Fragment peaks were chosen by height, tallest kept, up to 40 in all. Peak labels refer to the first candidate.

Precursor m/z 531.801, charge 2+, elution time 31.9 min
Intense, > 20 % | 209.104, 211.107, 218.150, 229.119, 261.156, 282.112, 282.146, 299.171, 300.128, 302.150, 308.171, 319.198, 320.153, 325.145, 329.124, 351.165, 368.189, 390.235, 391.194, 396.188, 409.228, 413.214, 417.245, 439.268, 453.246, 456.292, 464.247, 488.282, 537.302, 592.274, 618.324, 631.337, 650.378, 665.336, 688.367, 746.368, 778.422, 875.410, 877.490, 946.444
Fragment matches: b2-NH3 (211.107) | y2 (218.150) | NAL internal (299.171) | NNA internal (300.128) | y3 (319.198) | y4 (390.235) | b4-NH3 (396.188) | y8-H2O++ (409.228) | b4 (413.214) | y5 (537.302)
Peptide candidates: {"INNALFATAK": "high, 99%"}
PTMs: none
Calculated mass: 1061.5869 Da
Explained intensity: 30%
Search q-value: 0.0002
Precursor neutral mass: 1061.587 Da
Probable co-eluting peptide: LAEDVDLER, 2+, precursor 530.27. Ions: y3 (417.245) | y5 (631.337) | y6 (746.368) | y7 (875.410) | y8 (946.444)

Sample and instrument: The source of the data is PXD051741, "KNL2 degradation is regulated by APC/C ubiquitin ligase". This sample is of Arabidopsis thaliana origin. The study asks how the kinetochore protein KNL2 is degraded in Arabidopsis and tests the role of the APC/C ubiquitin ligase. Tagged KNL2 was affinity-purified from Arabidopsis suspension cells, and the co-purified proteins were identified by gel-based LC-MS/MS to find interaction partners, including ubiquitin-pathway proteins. Experimental condition: extract: IgG bead affinity purification, in-gel tryptic digest. The protease here was trypsin. The experiment used maXis as its mass spectrometer.